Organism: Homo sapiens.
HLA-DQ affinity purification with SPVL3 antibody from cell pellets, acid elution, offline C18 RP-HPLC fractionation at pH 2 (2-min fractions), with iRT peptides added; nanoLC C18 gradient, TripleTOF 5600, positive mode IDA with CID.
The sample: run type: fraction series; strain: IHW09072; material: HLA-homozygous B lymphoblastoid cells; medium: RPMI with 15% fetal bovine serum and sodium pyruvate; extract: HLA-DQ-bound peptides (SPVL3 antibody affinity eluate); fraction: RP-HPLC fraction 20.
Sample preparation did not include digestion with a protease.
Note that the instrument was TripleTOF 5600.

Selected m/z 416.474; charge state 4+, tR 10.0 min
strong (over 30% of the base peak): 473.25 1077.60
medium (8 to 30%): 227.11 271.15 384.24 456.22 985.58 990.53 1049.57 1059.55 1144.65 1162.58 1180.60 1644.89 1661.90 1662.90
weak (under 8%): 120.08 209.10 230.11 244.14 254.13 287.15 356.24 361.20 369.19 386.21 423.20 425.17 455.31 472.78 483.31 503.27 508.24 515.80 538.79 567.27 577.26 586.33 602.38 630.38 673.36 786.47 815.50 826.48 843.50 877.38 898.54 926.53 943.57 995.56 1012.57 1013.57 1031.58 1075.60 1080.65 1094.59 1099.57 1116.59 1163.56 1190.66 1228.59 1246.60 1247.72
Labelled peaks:
y2 +PN: 230.11
y3 +R: 386.21
y4 +S: 473.25
y5 +I: 586.33
y6 +S: 673.36
y10: 1180.60
b2 +NR: 271.15
b3 +L: 384.24
b4 +V: 483.31
b5 +F: 630.38
b6 +R: 786.47
b7 +G: 843.50
b8 +M(+15.99): 990.53
b10 +SI: 1190.66
y3-17: 369.19
y4-17: 456.22
y10-64: 1116.59
y10-18: 1162.58
y10-17: 1163.56
b2-17: 254.13
b7-17: 826.48
b8-64: 926.53
b9-64: 1013.57
b9-18: 1059.55
a3: 356.24
a4: 455.31
a5: 602.38
a7: 815.50
p: 1662.90
int(SR): 244.14
int(FRG): 361.20
int(FRGM(+15.99)): 508.24
imm F: 120.08
Plausible peptides:
  NRLVFRGM(+15.99)SISRPN (prob. 0.99)
Formula: C70H119N25O20S | Bonds covered: 11 of 13 | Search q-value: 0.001 | From protein: Beta-1,4-galactosyltransferase 1 (B4GALT1, P15291) | Position in protein: 319-332